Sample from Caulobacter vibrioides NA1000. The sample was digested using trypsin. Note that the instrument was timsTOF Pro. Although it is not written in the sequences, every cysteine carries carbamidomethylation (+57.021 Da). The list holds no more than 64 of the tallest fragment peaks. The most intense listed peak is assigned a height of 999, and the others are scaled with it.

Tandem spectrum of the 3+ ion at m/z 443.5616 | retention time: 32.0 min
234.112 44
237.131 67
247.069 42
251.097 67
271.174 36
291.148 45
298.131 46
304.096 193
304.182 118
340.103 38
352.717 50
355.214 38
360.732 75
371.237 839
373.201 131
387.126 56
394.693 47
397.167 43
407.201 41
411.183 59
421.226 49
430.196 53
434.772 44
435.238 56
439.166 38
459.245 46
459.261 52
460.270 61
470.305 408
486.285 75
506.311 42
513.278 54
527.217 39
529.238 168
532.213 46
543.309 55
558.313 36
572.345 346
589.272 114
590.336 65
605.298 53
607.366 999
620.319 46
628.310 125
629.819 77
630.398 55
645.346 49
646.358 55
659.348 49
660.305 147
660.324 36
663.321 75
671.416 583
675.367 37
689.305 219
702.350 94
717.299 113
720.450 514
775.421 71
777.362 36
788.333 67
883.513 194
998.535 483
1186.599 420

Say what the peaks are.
{"y3": 371.237, "y4": 470.305, "y5": 607.366, "y5 2+": 304.182, "y6": 720.450, "y6 2+": 360.732, "y7": 883.513, "y8": 998.535, "y10": 1186.599, "b8 2+": 430.196, "y5-NH3": 590.336, "y11-H2O 2+": 620.319, "int. GMD": 304.096, "int. YLHV": 513.278, "int. DYLH": 529.238}

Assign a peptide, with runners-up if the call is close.
- AAGMDYLHVPVR | confident, 99%